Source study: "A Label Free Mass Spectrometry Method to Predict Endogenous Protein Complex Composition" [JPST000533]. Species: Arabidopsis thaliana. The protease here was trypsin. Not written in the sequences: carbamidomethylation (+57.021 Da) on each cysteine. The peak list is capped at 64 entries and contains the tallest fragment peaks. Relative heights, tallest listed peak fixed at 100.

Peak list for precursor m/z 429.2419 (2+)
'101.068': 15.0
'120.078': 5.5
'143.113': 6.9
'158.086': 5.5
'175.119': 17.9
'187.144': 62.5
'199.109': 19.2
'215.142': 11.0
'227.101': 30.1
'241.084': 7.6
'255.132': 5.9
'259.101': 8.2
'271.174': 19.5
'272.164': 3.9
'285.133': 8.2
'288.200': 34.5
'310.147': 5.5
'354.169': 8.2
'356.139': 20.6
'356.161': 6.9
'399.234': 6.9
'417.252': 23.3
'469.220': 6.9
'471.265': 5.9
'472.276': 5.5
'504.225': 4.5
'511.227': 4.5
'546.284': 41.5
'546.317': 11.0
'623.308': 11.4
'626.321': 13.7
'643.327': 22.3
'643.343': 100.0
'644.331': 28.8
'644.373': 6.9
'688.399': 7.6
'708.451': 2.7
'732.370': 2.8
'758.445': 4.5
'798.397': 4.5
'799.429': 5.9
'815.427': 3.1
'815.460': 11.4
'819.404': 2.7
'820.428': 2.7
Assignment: TLPEEIR (firm)
Modified residues: none | Matched intensity: 59% | Cleavages seen: 5 of 6 | Precursor neutral mass: 856.469 Da
Matched peaks:
'101.068': 15.0 <unknown>
'120.078': 5.5 <unknown>
'143.113': 6.9 <unknown>
'158.086': 5.5 <unknown>
'175.119': 17.9 <y1>
'187.144': 62.5 <a2>
'199.109': 19.2 <int. PE-CO>
'215.142': 11.0 <b2>
'227.101': 30.1 <int. PE>
'241.084': 7.6 <unknown>
'255.132': 5.9 <unknown>
'259.101': 8.2 <unknown>
'271.174': 19.5 <y2-NH3>
'272.164': 3.9 <unknown>
'285.133': 8.2 <unknown>
'288.200': 34.5 <y2>
'310.147': 5.5 <unknown>
'354.169': 8.2 <unknown>
'356.139': 20.6 <unknown>
'356.161': 6.9 <unknown>
'399.234': 6.9 <y3-H2O>
'417.252': 23.3 <y3>
'469.220': 6.9 <unknown>
'471.265': 5.9 <unknown>
'472.276': 5.5 <unknown>
'504.225': 4.5 <unknown>
'511.227': 4.5 <unknown>
'546.284': 41.5 <y4>
'546.317': 11.0 <unknown>
'623.308': 11.4 <unknown>
'626.321': 13.7 <y5-NH3>
'643.327': 22.3 <unknown>
'643.343': 100.0 <y5>
'644.331': 28.8 <unknown>
'644.373': 6.9 <unknown>
'688.399': 7.6 <unknown>
'708.451': 2.7 <unknown>
'732.370': 2.8 <unknown>
'758.445': 4.5 <unknown>
'798.397': 4.5 <unknown>
'799.429': 5.9 <unknown>
'815.427': 3.1 <unknown>
'815.460': 11.4 <unknown>
'819.404': 2.7 <unknown>
'820.428': 2.7 <unknown>